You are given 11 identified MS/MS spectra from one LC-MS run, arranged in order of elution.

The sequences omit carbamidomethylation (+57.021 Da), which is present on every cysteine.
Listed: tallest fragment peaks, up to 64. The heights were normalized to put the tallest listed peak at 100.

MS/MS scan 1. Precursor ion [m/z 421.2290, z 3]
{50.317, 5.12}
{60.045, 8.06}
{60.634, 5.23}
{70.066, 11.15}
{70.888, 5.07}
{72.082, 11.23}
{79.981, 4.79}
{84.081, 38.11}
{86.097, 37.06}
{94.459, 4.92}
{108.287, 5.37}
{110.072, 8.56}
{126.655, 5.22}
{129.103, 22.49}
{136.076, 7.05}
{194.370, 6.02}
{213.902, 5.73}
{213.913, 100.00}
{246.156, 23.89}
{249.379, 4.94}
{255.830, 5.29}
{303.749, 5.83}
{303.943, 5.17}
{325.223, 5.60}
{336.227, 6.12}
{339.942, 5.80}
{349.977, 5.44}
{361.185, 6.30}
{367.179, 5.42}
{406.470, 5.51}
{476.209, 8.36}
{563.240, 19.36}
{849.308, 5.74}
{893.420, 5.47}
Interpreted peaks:
60.045 → S immonium
84.081 → K-NH3 immonium
86.097 → L/I immonium
246.156 → y2
361.185 → y3
476.209 → y4
563.240 → y5
Likeliest peptide: KTKLDISDDAR (0.90)
Elemental formula: C52H92N16O20; Neutral mass: 1260.665 Da

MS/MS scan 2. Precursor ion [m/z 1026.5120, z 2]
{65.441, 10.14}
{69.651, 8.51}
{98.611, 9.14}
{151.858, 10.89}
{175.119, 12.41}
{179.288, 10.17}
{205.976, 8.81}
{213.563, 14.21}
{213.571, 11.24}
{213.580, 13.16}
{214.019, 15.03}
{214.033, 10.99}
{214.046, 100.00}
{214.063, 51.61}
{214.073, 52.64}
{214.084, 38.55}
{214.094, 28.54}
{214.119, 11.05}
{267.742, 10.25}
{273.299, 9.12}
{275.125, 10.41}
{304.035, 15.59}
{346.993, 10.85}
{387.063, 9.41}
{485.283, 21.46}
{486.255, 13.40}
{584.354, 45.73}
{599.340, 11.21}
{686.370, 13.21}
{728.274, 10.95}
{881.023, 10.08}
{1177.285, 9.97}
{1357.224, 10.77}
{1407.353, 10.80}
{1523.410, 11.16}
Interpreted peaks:
175.119 → y1
485.283 → y4
486.255 → b4
584.354 → y5
599.340 → b5
686.370 → b6
Likeliest peptide: KLEDISPSTHNMDVPNVR (0.90)
Elemental formula: C86H142N26O30S; Neutral mass: 2051.009 Da

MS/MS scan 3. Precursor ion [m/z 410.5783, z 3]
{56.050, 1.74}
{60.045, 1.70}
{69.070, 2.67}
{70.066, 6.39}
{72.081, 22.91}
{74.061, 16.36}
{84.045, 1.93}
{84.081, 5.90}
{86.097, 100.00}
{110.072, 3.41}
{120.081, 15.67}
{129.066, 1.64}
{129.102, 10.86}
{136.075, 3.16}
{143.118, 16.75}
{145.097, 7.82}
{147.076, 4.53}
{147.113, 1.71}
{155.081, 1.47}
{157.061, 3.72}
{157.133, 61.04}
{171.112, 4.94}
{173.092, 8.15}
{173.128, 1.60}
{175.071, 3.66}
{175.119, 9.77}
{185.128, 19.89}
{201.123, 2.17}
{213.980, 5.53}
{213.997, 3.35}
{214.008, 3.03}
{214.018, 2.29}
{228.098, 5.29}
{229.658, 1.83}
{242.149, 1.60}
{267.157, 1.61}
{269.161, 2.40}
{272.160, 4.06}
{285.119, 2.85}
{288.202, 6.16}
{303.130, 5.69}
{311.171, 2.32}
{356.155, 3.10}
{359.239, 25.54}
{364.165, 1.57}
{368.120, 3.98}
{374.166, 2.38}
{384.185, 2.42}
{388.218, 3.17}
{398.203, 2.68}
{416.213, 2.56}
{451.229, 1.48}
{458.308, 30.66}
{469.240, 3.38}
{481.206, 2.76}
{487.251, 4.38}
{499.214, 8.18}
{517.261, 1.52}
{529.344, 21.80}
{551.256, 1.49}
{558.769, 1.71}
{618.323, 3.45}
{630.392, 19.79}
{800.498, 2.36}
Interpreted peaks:
60.045 → S immonium
72.081 → V immonium
74.061 → T immonium
86.097 → L/I immonium
129.066 → AG internal
143.118 → GI-CO internal
145.097 → TA-CO internal
147.076 → SS-CO internal
155.081 → TA-H2O internal
157.061 → SS-H2O internal
157.133 → a2
171.112 → GI internal
173.092 → TA internal
173.128 → IS-CO internal
175.071 → SS internal
175.119 → y1
185.128 → b2
201.123 → IS internal
229.658 → y4^2
242.149 → AGI internal
272.160 → b3
288.202 → y2
303.130 → SSAG internal
359.239 → y3
458.308 → y4
469.240 → b6-H2O
487.251 → b6
529.344 → y5
630.392 → y6
800.498 → y8
Likeliest peptide: AISSAGITAVAIR (0.99)
Elemental formula: C53H96N16O17; Neutral mass: 1228.713 Da

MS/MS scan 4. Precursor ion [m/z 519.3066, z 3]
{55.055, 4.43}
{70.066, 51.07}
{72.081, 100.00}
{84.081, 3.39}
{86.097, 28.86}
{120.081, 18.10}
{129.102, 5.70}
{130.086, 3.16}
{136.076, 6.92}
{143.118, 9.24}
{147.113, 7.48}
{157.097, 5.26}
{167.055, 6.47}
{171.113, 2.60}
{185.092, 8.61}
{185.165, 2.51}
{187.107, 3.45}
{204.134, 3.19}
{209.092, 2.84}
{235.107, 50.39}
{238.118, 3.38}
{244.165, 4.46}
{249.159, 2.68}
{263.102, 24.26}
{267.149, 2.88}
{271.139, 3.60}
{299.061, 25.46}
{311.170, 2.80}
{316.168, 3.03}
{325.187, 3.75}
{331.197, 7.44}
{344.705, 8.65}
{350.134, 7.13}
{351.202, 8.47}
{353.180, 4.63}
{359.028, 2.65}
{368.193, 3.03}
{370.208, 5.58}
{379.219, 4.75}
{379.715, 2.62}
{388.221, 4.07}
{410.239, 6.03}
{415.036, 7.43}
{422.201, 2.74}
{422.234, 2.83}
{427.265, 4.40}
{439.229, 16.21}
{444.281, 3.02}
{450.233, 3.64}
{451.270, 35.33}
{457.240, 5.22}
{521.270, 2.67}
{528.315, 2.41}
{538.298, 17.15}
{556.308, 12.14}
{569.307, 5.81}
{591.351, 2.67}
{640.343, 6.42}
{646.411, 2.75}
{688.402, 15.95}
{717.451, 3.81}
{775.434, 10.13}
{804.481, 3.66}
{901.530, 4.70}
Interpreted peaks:
70.066 → P immonium
72.081 → V immonium
84.081 → K-NH3 immonium
86.097 → L/I immonium
129.102 → y1-H2O
130.086 → y1-NH3
143.118 → AV-CO internal
147.113 → y1
157.097 → PS-CO internal
171.113 → AV internal
185.092 → PS internal
187.107 → VS internal
271.139 → b3
353.180 → b4-NH3
370.208 → b4
439.229 → b5-H2O
451.270 → y9^2
457.240 → b5
528.315 → a6
538.298 → b6-H2O
556.308 → b6
646.411 → y6
717.451 → y7
804.481 → y8
901.530 → y9
Likeliest peptide: QAAVSVVPSASSLVIK (0.99)
Elemental formula: C69H122N18O22; Neutral mass: 1554.898 Da

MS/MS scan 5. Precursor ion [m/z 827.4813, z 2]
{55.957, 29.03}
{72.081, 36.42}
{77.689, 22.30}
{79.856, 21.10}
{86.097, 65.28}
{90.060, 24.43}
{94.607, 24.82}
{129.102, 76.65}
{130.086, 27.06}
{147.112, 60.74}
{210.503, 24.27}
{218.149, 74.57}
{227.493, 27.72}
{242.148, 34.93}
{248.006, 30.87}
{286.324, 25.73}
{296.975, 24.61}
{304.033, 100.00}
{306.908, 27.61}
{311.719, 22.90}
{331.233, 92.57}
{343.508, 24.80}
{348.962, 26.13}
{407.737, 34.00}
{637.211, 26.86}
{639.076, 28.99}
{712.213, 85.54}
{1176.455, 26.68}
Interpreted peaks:
72.081 → V immonium
86.097 → L/I immonium
129.102 → y1-H2O
130.086 → y1-NH3
147.112 → y1
218.149 → y2
242.148 → b2
331.233 → y3
Likeliest peptide: QLALALRDEVVDLAK (0.90)
Elemental formula: C73H128N20O23; Neutral mass: 1652.948 Da

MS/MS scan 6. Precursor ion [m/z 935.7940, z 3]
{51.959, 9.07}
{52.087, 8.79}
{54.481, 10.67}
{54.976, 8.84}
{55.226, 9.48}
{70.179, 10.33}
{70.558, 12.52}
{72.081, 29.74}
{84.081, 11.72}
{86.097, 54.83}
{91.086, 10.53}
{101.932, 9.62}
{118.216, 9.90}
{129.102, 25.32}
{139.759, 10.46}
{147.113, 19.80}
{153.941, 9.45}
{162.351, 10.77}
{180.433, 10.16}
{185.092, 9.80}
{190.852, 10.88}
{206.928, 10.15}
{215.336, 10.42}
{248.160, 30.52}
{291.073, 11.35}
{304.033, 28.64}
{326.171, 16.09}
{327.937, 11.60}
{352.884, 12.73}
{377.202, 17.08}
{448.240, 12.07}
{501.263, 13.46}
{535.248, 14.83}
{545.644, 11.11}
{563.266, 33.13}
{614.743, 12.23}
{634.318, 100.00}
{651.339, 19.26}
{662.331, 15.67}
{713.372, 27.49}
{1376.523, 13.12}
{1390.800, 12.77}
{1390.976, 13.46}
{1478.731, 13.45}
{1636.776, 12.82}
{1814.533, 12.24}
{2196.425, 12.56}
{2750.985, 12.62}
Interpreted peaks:
72.081 → V immonium
84.081 → K-NH3 immonium
86.097 → L/I immonium
129.102 → y1-H2O
147.113 → y1
185.092 → SP internal
248.160 → y2
326.171 → VPE internal
377.202 → y3
448.240 → y4
501.263 → y9^2
535.248 → b4
563.266 → y5
634.318 → b5
651.339 → b12^2
662.331 → y6
Likeliest peptide: KDQYVPEVSALAASEESPLEVDAETK (0.90)
Elemental formula: C121H193N29O47; Neutral mass: 2804.360 Da

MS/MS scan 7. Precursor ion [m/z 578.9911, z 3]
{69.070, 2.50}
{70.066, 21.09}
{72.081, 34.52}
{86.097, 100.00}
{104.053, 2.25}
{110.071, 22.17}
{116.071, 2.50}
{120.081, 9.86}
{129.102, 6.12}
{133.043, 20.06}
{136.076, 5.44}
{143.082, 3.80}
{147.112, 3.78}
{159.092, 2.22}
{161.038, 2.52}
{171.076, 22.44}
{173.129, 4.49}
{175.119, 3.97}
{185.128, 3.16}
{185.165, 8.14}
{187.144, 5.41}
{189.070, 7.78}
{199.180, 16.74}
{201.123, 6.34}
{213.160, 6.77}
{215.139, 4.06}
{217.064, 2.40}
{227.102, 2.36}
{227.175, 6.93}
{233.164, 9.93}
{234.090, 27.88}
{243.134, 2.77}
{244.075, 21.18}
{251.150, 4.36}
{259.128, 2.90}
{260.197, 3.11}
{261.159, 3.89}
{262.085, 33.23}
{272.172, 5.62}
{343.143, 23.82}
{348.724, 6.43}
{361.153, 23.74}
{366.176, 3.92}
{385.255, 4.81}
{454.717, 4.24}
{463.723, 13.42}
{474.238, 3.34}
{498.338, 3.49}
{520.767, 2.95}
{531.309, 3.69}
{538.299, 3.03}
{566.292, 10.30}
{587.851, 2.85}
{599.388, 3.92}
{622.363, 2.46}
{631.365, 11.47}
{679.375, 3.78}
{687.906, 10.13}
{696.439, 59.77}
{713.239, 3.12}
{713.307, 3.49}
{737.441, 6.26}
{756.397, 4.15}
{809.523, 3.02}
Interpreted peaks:
70.066 → P immonium
72.081 → V immonium
86.097 → L/I immonium
110.071 → H immonium
133.043 → a1
173.129 → TV-CO internal
175.119 → y1
185.165 → VI-CO internal
187.144 → TL-CO internal
199.180 → LL-CO internal
201.123 → TV internal
213.160 → VI internal
215.139 → TL internal
227.175 → LL internal
234.090 → a2
244.075 → b2-H2O
251.150 → HL internal
262.085 → b2
272.172 → y2
343.143 → b3-H2O
348.724 → y6^2
361.153 → b3
366.176 → IDH internal
385.255 → y3
454.717 → b8-H2O^2
463.723 → b8^2
474.238 → b4
498.338 → y4
531.309 → y9^2
587.851 → y10^2
599.388 → y5
622.363 → y11-H2O^2
631.365 → y11^2
687.906 → y12^2
696.439 → y6
737.441 → y13^2
809.523 → y7
Likeliest peptide: CTVISIDHLPTLLPR (0.99)
Elemental formula: C77H131N21O22S; Neutral mass: 1733.951 Da

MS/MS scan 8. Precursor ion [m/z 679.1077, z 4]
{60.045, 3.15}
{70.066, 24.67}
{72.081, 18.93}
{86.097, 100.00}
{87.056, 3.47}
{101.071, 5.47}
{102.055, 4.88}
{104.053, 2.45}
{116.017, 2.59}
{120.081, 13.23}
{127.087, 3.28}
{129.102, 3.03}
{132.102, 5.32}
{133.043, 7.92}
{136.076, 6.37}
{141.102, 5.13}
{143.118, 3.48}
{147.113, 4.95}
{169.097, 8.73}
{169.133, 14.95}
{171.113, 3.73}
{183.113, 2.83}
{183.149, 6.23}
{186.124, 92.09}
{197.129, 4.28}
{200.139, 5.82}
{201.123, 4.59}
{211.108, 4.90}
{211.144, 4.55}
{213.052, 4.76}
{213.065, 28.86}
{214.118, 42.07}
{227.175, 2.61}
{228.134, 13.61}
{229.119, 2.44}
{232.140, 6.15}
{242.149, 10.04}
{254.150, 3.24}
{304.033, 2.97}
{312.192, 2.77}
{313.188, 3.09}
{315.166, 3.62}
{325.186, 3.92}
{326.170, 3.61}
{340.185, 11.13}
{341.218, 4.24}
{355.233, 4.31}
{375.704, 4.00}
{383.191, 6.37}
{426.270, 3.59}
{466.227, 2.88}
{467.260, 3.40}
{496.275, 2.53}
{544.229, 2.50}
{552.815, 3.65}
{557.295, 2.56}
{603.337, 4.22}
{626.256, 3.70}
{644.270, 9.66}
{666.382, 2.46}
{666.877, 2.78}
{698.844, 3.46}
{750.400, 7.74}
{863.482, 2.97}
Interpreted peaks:
60.045 → S immonium
70.066 → P immonium
72.081 → V immonium
86.097 → L/I immonium
87.056 → a1
101.071 → Q immonium
102.055 → E immonium
133.043 → C(cam) immonium
141.102 → AP-CO internal
169.097 → AP internal
169.133 → VP-CO internal
183.113 → SL-H2O internal
186.124 → a2
197.129 → VP internal
200.139 → LN-CO internal
201.123 → SL internal
211.108 → VE-H2O internal
214.118 → b2
227.175 → LL internal
228.134 → LN internal
229.119 → VE internal
232.140 → y2
242.149 → LQ internal
254.150 → VPG internal
313.188 → QLA internal
315.166 → SLN internal
326.170 → PVE internal
340.185 → y7^2
341.218 → LNL internal
355.233 → LLQ internal
375.704 → y8^2
383.191 → PGVE internal
426.270 → LQLA internal
467.260 → b5
496.275 → y10^2
552.815 → y11^2
644.270 → PGVETC internal
666.382 → y13^2
750.400 → y8
863.482 → y9
Likeliest peptide: NVPGVETCPVESLNLLQLAPGGHVGR (0.90)
Elemental formula: C117H193N35O37S; Neutral mass: 2712.402 Da

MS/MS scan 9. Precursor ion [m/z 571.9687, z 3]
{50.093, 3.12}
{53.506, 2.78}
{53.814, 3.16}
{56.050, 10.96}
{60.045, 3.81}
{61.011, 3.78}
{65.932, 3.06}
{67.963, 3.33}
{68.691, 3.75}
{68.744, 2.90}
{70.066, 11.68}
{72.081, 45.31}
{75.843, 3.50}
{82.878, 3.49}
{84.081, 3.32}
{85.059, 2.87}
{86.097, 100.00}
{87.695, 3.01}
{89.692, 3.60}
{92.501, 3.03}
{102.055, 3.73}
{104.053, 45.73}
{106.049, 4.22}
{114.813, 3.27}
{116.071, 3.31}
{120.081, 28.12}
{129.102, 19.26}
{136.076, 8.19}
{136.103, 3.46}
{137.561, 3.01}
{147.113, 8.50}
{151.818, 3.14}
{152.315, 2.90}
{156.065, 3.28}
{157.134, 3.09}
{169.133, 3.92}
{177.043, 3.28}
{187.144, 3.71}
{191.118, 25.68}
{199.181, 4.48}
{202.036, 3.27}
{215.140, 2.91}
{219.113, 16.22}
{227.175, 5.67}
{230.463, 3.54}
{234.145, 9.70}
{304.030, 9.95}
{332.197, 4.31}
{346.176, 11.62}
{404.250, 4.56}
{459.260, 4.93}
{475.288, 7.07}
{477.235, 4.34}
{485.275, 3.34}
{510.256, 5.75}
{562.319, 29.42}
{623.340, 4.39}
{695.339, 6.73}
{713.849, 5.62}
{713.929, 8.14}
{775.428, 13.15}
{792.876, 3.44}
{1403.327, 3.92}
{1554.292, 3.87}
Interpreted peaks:
60.045 → S immonium
72.081 → V immonium
84.081 → K-NH3 immonium
86.097 → L/I immonium
104.053 → M immonium
120.081 → F immonium
129.102 → y1-H2O
147.113 → y1
187.144 → LT-CO internal
191.118 → a2
215.140 → LT internal
219.113 → b2
234.145 → y2
332.197 → b3
404.250 → y4
475.288 → y5
477.235 → FLTD internal
562.319 → y6
695.339 → b6
775.428 → y9
Likeliest peptide: AFLTDFLMGGVSAAVSK (0.99)
Elemental formula: C78H124N18O23S; Neutral mass: 1712.884 Da

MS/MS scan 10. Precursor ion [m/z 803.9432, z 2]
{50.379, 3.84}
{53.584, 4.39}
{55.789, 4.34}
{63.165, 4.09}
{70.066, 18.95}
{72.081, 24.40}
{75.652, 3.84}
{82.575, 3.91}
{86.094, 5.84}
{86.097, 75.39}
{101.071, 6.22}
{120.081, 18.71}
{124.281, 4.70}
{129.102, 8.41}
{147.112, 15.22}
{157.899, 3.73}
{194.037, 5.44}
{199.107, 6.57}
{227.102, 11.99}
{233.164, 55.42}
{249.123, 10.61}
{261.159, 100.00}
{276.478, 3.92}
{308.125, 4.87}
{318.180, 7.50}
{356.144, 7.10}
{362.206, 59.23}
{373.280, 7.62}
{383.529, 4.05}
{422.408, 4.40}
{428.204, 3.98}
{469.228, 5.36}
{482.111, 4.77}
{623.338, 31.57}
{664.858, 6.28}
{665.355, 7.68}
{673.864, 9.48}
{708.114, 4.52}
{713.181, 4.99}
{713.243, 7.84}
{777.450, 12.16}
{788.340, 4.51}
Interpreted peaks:
70.066 → P immonium
72.081 → V immonium
86.097 → L/I immonium
120.081 → F immonium
129.102 → y1-H2O
147.112 → y1
199.107 → TP internal
227.102 → PE internal
233.164 → a2
249.123 → FT internal
261.159 → b2
356.144 → PEE internal
362.206 → b3
373.280 → y3
469.228 → PEEI internal
623.338 → y11^2
664.858 → y12-H2O^2
665.355 → y12-NH3^2
673.864 → y12^2
777.450 → y7
Likeliest peptide: IFTPEEISSMVLIK (0.90)
Elemental formula: C74H123N15O22S; Neutral mass: 1605.872 Da

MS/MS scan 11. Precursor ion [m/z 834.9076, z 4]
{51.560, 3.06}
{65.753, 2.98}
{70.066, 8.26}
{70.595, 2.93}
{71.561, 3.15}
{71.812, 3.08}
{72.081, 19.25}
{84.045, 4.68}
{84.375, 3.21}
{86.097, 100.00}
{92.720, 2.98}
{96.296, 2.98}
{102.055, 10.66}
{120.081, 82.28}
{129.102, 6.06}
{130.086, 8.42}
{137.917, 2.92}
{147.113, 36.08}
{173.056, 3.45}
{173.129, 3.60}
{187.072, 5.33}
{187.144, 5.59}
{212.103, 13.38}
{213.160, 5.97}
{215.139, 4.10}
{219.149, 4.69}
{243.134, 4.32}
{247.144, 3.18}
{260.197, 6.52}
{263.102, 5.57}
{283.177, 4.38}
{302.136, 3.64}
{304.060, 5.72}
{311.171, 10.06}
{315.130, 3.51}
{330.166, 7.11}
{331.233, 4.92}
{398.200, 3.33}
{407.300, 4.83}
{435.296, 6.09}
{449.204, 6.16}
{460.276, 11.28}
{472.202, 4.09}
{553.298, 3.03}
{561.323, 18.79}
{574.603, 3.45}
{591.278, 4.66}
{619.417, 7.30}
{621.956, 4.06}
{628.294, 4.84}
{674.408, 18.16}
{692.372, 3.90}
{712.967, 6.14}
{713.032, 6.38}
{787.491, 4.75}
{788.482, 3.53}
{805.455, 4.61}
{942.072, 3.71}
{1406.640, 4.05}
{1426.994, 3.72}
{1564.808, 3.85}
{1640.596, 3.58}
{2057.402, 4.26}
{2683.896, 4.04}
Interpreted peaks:
70.066 → P immonium
72.081 → V immonium
84.045 → E-H2O immonium
86.097 → L/I immonium
102.055 → E immonium
120.081 → F immonium
129.102 → y1-H2O
130.086 → y1-NH3
147.113 → y1
173.056 → GD internal
187.072 → DA internal
187.144 → LT-CO internal
212.103 → PN internal
215.139 → LT internal
243.134 → LE internal
260.197 → y2
302.136 → TEA internal
311.171 → PNV internal
330.166 → ESL internal
331.233 → y3
398.200 → PNVS internal
449.204 → b4
460.276 → y4
561.323 → y5
591.278 → b6
674.408 → y6
787.491 → y7
Likeliest peptide: YGIDAANVGDEGGFAPNVSGAEESLELLTEAIK (0.90)
Elemental formula: C145H226N36O54; Neutral mass: 3335.601 Da

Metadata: Sample: Cryptococcus neoformans VNI. Cells were broken by bead beating in lysis buffer and the cytoplasmic extract was cleaned on a concentrator gel. Proteins were reduced, alkylated and digested in-gel with trypsin. Label-free nanoLC-MS/MS was run on an EASY-nLC1000 with a Q Exactive HF. Sample conditions: strain: clinical isolate 2807 (VNI); material: cytoplasmic protein extract of yeast cells; medium: minimal medium. Enzyme: trypsin. The instrument was Q Exactive HF.